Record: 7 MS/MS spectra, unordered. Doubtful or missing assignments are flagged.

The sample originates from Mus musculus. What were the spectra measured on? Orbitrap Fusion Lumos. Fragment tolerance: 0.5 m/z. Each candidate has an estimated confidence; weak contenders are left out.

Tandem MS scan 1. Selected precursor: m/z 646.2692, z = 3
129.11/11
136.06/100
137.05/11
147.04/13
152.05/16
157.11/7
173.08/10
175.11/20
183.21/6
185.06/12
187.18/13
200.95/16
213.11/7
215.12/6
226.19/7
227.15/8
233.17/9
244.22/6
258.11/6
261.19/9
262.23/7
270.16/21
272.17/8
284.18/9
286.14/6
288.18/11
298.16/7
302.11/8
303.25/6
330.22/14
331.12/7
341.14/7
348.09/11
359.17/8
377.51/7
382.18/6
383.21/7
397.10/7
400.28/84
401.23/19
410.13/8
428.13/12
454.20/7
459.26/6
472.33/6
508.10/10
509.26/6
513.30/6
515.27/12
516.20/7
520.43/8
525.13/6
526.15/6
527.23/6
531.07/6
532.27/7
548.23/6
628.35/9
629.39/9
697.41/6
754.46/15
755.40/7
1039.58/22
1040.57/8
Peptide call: SSLAETLDS(ph)TGS(ph)LDPQR
How sure: speculative
Close rivals: SSLAET(ph)LDSTGS(ph)LDPQR (speculative); SS(ph)LAETLDSTGS(ph)LDPQR (speculative); S(ph)SLAETLDSTGS(ph)LDPQR (speculative)
These differ only in where the modification sits.
Protein's organism: Mus musculus
Explained peaks (top candidate): {"152.05": "y2(2+)", "400.28": "y3", "515.27": "y4", "258.11": "y4(2+)", "628.35": "y5", "288.18": "b3", "359.17": "b4", "286.14": "y2-NH3", "383.21": "y3-NH3", "697.41": "y6-H3PO4", "754.46": "y7-H3PO4", "270.16": "b3-H2O", "341.14": "b4-H2O", "147.04": "a2", "175.11": "y1 or b2", "401.23": "y3 isotope", "755.40": "y7-H3PO4 isotope"}

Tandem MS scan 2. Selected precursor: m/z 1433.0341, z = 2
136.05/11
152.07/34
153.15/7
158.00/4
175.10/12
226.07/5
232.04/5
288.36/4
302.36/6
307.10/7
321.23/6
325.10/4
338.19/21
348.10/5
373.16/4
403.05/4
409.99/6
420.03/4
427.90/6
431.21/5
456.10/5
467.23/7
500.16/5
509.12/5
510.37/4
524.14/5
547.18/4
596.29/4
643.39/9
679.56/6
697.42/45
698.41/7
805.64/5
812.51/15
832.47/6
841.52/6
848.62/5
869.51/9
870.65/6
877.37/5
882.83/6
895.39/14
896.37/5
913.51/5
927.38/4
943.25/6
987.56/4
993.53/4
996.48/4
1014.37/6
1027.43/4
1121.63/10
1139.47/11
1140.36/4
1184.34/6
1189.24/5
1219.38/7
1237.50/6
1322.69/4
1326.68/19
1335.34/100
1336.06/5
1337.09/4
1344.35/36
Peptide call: GLMAGGRPEGQYS(ph)EDEDT(ph)DTEEYR
How sure: tentative
Close rivals: GLMAGGRPEGQY(ph)SEDEDT(ph)DTEEYR (speculative); GLMAGGRPEGQY(ph)S(ph)EDEDTDTEEYR (speculative)
These differ only in where the modification sits.
Protein's organism: Mus musculus
Explained peaks (top candidate): {"175.10": "y1", "338.19": "y2", "467.23": "y3", "596.29": "y4", "697.42": "y5", "812.51": "y6", "993.53": "y7", "1237.50": "y9", "302.36": "b3", "373.16": "b4", "643.39": "b7", "869.51": "b9", "321.23": "y2-NH3", "895.39": "y7-H3PO4", "1139.47": "y9-H3PO4", "841.52": "a9", "136.05": "immonium Y", "698.41": "y5 isotope", "870.65": "b9 isotope", "896.37": "y7-H3PO4 isotope", "1140.36": "y9-H3PO4 isotope"}

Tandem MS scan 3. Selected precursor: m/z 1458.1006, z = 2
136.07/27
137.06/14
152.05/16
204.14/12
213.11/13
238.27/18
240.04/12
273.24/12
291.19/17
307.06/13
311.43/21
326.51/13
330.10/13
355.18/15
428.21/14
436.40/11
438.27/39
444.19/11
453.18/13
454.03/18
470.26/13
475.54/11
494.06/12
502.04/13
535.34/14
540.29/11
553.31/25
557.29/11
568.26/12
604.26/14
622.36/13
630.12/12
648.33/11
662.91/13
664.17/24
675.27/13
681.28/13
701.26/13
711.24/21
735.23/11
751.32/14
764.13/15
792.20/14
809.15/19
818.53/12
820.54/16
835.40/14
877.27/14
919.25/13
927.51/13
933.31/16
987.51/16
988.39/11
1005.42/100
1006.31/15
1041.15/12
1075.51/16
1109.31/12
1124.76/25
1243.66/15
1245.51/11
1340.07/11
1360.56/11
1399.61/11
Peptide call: none found

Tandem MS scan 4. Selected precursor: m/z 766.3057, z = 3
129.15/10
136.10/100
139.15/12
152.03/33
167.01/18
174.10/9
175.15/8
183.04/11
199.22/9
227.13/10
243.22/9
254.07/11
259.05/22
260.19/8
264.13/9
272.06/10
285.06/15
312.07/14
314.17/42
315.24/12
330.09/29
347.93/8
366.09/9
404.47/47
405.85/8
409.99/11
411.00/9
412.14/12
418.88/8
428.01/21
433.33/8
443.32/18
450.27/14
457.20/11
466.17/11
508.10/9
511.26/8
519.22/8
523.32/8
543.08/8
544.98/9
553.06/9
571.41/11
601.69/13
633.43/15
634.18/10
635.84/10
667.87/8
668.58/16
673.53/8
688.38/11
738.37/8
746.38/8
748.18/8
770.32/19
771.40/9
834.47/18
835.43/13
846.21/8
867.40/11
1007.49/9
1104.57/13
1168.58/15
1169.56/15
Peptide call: S(ph)PFEIIS(ph)PPAS(ph)PPEM(ox)TGQR
How sure: firm
Close rivals: none
Monoisotopic mass: 2295.8925 Da | Protein's organism: Mus musculus
Explained peaks: {"152.03": "y2(2+)", "834.47": "y7", "1169.56": "y10", "634.18": "y11(2+)", "412.14": "b3", "1168.58": "y11-H3PO4", "314.17": "b3-H3PO4", "523.32": "b4-H2O", "443.32": "b4-H3PO4 or y4-H2O"}

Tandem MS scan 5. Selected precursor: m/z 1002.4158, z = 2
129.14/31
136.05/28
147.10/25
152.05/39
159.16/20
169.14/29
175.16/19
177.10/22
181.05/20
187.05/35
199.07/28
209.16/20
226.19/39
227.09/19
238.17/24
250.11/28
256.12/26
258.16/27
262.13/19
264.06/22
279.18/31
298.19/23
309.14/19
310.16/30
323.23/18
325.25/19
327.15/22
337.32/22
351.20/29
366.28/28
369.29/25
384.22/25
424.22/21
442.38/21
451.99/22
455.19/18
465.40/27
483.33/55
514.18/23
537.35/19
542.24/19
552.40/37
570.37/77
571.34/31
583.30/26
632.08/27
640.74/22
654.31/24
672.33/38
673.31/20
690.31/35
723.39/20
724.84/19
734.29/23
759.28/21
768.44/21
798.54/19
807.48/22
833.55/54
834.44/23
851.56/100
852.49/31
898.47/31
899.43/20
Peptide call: unidentified

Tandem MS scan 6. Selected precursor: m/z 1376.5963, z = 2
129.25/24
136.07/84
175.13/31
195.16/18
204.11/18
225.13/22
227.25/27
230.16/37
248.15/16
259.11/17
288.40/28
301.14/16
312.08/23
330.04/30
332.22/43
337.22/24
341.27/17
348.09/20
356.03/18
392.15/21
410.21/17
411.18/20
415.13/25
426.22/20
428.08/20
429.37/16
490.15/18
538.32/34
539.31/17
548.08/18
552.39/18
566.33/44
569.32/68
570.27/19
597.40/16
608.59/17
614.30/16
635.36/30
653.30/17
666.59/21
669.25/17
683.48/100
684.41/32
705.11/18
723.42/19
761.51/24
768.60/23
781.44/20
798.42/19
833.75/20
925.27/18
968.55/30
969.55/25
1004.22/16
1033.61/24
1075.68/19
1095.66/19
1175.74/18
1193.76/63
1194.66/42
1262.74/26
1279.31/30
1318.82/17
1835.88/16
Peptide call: TQAQHSSPGEMAS(ph)S(ph)PQGLDNPALLR
How sure: fair
Close rivals: TQAQHSS(ph)PGEMASS(ph)PQGLDNPALLR (speculative); TQAQHS(ph)SPGEMASS(ph)PQGLDNPALLR (speculative)
These differ only in where the modification sits.
Protein's organism: Mus musculus
Explained peaks (top candidate): {"175.13": "y1", "288.40": "y2", "569.32": "y5", "683.48": "y6", "798.42": "y7", "968.55": "y9", "1193.76": "y11", "230.16": "b2", "301.14": "b3", "429.37": "b4", "566.33": "b5", "653.30": "b6", "552.39": "y5-NH3", "781.44": "y7-NH3", "1175.74": "y11-H2O", "1262.74": "y12-H3PO4", "411.18": "b4-H2O", "635.36": "b6-H2O", "723.42": "b7-NH3", "538.32": "a5", "570.27": "y5 isotope", "684.41": "y6 isotope", "1194.66": "y11 isotope"}

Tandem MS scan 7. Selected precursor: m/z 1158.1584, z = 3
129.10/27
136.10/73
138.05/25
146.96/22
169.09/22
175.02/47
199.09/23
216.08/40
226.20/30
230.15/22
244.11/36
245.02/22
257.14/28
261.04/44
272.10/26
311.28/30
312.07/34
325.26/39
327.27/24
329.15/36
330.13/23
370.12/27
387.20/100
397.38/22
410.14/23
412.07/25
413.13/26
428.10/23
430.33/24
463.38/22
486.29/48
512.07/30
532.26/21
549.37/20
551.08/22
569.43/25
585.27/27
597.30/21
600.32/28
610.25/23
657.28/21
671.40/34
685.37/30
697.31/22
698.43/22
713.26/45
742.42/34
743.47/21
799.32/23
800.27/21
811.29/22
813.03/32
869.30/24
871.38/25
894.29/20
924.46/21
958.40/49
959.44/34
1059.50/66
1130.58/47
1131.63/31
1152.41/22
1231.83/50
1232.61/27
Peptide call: unidentified